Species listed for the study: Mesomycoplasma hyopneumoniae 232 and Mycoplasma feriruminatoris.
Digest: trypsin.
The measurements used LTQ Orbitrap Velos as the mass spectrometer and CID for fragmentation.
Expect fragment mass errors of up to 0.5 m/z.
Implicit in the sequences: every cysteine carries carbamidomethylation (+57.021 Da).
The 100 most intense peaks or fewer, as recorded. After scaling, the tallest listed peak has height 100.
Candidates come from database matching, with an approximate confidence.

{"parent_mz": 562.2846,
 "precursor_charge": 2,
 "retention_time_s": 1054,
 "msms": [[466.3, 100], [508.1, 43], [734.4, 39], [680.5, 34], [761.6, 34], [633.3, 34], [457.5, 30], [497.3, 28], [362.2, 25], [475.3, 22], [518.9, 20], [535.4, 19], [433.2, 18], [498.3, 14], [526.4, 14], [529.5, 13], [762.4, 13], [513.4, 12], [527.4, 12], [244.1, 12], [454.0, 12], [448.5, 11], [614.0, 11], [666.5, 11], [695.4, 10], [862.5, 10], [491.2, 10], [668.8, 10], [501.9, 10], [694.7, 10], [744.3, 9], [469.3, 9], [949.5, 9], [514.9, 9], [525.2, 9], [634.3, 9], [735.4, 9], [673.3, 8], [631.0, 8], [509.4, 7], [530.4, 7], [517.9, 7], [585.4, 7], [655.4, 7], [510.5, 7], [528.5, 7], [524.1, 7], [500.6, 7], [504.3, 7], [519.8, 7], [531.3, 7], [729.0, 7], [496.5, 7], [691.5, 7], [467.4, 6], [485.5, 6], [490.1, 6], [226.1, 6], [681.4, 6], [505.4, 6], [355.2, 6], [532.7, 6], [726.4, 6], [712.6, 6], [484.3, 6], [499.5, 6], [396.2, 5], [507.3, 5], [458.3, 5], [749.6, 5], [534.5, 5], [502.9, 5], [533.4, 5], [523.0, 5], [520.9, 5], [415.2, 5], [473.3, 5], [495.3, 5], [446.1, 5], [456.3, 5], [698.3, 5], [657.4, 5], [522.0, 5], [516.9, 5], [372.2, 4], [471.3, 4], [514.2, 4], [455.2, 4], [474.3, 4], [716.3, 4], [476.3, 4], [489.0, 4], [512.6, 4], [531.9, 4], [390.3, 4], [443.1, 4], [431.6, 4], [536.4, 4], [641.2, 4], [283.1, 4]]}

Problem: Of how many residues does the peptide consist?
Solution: Peptide length = 11 residues.

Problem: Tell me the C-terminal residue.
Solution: Lysine (K).

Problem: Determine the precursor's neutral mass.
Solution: 1122.555 Da, the result of (m/z minus 1.00728) times 2.

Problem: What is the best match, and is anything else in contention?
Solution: SSSQTSLASQK (prob. 99%)

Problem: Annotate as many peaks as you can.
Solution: {"466.3": "y9-H2O²⁺", "734.4": "y7", "633.3": "y6", "362.2": "y3", "475.3": "y9²⁺", "518.9": "y10²⁺", "433.2": "y4", "244.1": "b3-H2O", "862.5": "y8", "491.2": "b5", "744.3": "b8-H2O", "949.5": "y9", "634.3": "y6 13C", "735.4": "y7 13C", "673.3": "b7-H2O", "415.2": "y4-H2O", "473.3": "b5-H2O", "372.2": "b4-H2O", "716.3": "y7-H2O"}

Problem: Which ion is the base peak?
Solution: Ion: y9-H2O²⁺. m/z: 466.3. Corresponds to the last 9 residues (SQTSLASQK), charge 2+ after loss of water.

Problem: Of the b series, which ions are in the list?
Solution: b5.

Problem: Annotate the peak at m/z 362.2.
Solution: For m/z 362.2, the assignment is y3: the last 3 residues (SQK), charge 1+.